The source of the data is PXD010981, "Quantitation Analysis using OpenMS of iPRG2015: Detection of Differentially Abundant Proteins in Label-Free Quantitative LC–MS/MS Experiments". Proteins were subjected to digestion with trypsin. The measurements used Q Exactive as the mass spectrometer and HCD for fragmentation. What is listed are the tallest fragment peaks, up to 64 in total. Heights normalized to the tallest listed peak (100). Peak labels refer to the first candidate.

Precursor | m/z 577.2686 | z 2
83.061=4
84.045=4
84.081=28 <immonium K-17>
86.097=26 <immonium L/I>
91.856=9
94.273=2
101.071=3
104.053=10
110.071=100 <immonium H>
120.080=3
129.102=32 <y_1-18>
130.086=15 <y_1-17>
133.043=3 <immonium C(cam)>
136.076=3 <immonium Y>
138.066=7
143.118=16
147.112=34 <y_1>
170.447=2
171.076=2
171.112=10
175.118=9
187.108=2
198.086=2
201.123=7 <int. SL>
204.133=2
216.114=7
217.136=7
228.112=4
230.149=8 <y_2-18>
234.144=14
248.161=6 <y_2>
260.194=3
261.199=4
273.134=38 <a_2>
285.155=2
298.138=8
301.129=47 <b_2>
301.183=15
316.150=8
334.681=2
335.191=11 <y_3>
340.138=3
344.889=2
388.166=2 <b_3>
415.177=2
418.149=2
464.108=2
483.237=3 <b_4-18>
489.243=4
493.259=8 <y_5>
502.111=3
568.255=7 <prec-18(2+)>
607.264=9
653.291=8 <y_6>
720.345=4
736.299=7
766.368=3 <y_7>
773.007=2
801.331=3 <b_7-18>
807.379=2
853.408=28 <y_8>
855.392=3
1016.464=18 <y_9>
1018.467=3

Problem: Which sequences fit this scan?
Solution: HYSLC(cam)SASTK
Confidence: 99%